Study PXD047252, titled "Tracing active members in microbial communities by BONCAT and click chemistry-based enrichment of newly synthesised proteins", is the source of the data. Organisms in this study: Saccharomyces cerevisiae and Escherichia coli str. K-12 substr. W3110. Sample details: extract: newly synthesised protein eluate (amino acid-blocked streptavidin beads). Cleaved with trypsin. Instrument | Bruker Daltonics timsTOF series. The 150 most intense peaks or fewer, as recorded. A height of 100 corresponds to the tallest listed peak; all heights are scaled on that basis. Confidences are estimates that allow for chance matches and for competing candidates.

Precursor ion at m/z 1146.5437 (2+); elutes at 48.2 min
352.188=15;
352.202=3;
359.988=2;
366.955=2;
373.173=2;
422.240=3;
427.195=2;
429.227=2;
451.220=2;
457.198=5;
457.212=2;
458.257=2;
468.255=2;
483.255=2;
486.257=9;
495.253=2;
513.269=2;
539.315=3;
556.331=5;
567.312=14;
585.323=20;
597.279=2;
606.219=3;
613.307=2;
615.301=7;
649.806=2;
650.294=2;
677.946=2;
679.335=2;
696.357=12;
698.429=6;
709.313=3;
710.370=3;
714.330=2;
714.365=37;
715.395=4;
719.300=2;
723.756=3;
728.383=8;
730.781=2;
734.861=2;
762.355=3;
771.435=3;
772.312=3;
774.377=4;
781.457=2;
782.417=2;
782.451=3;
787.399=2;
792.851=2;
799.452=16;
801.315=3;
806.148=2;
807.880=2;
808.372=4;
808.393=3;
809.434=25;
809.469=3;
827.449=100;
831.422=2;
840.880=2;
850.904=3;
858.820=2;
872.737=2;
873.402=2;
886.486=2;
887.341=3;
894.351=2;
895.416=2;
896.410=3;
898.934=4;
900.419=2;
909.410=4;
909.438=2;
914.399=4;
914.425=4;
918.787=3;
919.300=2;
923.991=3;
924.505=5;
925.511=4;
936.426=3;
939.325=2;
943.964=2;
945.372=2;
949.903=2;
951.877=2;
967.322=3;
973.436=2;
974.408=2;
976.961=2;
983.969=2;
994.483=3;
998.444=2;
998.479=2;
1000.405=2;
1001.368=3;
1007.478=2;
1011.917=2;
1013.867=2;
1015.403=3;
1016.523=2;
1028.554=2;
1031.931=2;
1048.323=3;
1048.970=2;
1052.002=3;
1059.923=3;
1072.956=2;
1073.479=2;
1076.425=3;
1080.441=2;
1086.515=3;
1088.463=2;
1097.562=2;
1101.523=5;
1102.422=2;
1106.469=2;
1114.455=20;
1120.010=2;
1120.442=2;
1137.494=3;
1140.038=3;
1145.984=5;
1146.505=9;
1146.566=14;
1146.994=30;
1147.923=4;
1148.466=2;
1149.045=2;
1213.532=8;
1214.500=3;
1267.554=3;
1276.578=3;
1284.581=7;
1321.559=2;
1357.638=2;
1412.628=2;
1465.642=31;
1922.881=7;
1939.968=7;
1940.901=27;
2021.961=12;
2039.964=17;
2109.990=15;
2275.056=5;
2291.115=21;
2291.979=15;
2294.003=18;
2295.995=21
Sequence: GSVELVEIPTNDETNDNIVAY
Posterior probability: 90%
Molecular formula: C98H154N24O39; Mass error: -3.3 ppm; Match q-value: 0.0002; From protein: Glucans biosynthesis protein G (mdoG, P67556); Residues: 346-366; Neutral mass: 2291.073 Da
Peak labels: 352.188: y3, 373.173: b4, 458.257: a5, 486.257: b5, 567.312: b6-H2O, 585.323: b6, 696.357: b7-H2O, 714.365: b7, 799.452: a8, 808.393: y7, 809.434: b8-H2O, 827.449: b8, 909.438: y8, 924.505: b9, 925.511: b9 isotope, 1267.554: y11, 1465.642: y13, 1922.881: b18-H2O, 1940.901: b18, 2021.961: b19-H2O, 2039.964: b19